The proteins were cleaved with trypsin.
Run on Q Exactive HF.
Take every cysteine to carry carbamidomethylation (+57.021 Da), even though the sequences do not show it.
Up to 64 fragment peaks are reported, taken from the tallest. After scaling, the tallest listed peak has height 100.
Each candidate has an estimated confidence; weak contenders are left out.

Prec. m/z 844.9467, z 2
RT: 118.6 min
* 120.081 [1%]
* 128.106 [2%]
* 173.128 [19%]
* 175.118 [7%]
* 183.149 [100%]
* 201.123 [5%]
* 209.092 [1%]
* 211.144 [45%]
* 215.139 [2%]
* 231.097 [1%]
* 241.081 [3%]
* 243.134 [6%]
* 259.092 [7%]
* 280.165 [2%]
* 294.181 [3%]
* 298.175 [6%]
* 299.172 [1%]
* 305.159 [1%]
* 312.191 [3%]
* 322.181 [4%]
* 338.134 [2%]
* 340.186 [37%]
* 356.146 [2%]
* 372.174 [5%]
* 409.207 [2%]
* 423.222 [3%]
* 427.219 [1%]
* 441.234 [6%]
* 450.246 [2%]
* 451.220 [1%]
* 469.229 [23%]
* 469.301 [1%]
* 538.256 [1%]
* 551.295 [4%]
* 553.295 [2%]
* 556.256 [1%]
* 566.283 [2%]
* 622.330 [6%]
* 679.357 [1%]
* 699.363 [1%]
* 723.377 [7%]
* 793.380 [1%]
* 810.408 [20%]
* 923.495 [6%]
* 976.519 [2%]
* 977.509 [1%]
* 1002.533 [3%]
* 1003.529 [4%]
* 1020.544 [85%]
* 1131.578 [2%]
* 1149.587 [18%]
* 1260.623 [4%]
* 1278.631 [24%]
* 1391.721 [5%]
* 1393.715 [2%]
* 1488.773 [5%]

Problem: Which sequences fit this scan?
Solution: SIPIEEPISTATQFR (99%)

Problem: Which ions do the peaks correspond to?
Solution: y1 +R = 175.118; y3 +QF = 450.246; y4 +T = 551.295; y5 +A = 622.330; y6 +T = 723.377; y7 +S = 810.408; y8 +I = 923.495; y9 +P = 1020.544; y10 +E = 1149.587; y11 +E = 1278.631; y12 +I = 1391.721; y13 +P = 1488.773; b2 +SI = 201.123; b3 +P = 298.175; y2-NH3 = 305.159; y7-NH3 = 793.380; y9-H2O = 1002.533; y10-H2O = 1131.578; y11-H2O = 1260.623; b3-H2O = 280.165; a2 = 173.128; IP-CO internal = 183.149; IP internal = 211.144; IE-CO internal = 215.139; EE-CO internal = 231.097; EE-H2O internal = 241.081; IE internal = 243.134; EE internal = 259.092; EEP-H2O internal = 338.134; PIE internal = 340.186; EEP internal = 356.146; IEE internal = 372.174; EPIS internal = 427.219; PIEE internal = 469.229; PIEEP internal = 566.283; immonium F = 120.081

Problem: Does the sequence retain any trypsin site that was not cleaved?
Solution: Missed cleavages: none.

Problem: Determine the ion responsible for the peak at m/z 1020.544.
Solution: Ion: y9. m/z: 1020.544. Corresponds to the last 9 residues (PISTATQFR), charge 1+.

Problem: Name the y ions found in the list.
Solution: y1, y3, y4, y5, y6, y7, y8, y9, y10, y11, y12 and y13.